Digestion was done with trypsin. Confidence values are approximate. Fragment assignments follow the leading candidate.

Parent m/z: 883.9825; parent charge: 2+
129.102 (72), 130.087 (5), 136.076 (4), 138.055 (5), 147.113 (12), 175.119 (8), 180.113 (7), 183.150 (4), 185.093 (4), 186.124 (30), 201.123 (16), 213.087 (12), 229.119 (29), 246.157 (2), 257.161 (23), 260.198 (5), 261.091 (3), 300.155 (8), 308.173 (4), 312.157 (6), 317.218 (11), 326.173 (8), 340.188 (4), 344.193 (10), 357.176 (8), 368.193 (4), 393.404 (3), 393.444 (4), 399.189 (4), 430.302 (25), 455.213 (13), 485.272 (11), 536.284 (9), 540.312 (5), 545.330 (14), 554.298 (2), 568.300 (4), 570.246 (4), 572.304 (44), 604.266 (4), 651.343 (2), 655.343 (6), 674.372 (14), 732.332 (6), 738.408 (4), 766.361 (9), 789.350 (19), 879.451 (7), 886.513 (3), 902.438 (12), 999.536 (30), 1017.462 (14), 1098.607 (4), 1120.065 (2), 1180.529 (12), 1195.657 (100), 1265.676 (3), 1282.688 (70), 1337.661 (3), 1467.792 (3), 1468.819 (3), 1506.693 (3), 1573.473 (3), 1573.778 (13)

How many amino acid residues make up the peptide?
Residue count: 17.

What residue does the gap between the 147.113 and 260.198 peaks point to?
Spacing 113.085 -> leucine or isoleucine (L/I), residue mass 113.084.

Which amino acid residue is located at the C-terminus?
K (lysine).

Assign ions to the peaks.
129.102 y1-H2O; 130.087 y1-NH3; 147.113 y1; 185.093 SP internal; 186.124 GK internal; 201.123 a2; 213.087 DP internal; 229.119 b2; 257.161 AGK internal; 260.198 y2; 300.155 b3; 312.157 PVD internal; 317.218 y3; 326.173 DPI internal; 340.188 PIE internal; 344.193 AGKS internal; 357.176 b4; 399.189 SPVD internal; 430.302 y4; 455.213 DPIE internal; 485.272 b5; 545.330 y5; 554.298 b6-H2O; 568.300 PIEDL internal; 572.304 b6; 651.343 b7-H2O; 674.372 y6; 999.536 y9; 1098.607 y10; 1195.657 y11; 1282.688 y12; 1337.661 b13

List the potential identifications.
- VEAGKSPVDPIEDLGLK - 99%

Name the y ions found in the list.
y1, y2, y3, y4, y5, y6, y9, y10, y11 and y12.